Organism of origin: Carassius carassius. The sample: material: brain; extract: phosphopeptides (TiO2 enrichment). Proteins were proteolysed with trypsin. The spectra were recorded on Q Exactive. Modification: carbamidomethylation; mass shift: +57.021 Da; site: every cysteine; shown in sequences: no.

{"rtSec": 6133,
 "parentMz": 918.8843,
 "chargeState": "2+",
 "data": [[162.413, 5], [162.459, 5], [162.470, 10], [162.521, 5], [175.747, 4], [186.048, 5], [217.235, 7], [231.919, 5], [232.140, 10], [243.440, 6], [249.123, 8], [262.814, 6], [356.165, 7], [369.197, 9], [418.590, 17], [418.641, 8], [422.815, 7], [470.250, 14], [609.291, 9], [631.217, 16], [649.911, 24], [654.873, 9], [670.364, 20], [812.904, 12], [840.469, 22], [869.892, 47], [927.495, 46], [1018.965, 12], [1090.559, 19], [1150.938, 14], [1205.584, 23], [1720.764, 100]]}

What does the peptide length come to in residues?
16 residues.

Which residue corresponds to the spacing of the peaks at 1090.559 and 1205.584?
Subtraction gives 115.025, which matches the residue mass of aspartate (D) (115.027).

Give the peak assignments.
232.140 y2 +GR
369.197 y3 +H
470.250 y4 +T
670.364 y6 +SL
840.469 y8 +GL
927.495 y9 +S
1090.559 y10 +Y
1205.584 y11 +D
249.123 a2
869.892 precursor-H3PO4^2+

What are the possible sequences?
EFGS[+79.9663]MDYSGLSLTHGR
Estimated confidence: 99%
Close rivals: none

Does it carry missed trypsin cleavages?
Count: 0.

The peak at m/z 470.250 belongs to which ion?
m/z 470.250 is identified as y4, representing the last 4 residues (THGR), charge 1+.

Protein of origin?
Girdin isoform X1 (ccdc88ab, A0A6P6L7J3, Carassius auratus), residues 1528 to 1543.